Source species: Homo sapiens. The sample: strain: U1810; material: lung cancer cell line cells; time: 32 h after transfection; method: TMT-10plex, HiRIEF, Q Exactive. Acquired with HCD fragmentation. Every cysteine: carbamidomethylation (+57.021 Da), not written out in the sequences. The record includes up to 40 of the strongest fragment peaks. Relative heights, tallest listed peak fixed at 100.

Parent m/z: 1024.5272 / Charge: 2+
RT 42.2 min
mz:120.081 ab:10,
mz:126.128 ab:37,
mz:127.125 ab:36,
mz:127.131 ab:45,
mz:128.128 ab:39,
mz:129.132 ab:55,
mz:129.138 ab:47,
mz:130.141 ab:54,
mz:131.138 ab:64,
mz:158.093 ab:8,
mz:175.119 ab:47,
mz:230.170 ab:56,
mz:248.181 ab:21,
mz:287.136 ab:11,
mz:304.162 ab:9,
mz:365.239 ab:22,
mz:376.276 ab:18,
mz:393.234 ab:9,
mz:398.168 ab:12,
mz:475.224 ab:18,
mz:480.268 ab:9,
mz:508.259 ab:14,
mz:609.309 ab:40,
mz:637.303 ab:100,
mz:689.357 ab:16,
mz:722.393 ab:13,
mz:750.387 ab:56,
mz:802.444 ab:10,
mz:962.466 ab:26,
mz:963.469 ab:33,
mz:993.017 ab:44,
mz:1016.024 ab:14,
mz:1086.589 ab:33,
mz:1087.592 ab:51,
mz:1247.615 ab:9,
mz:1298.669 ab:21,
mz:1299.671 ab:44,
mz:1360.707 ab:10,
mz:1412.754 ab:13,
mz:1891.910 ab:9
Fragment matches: 158.09 (y1-NH3), 175.12 (y1), 287.14 (y2-NH3), 304.16 (y2), 475.22 (y4), 689.36 (y6), 802.44 (y7), 1086.59 (y10), 1298.67 (y12)
Ranked matches: {"EKSYELPDGQVITIGNER": "high"}
Elemental formula: C88H142N24O32 | Monoisotopic mass: 2047.0222 Da | Error: +8.6 ppm | Explained intensity: 15% | Precursor neutral mass: 2047.040 Da | Residues the ladder does not order: E1-L6, P7-D8, G9-V11, T13-I14, G15-N16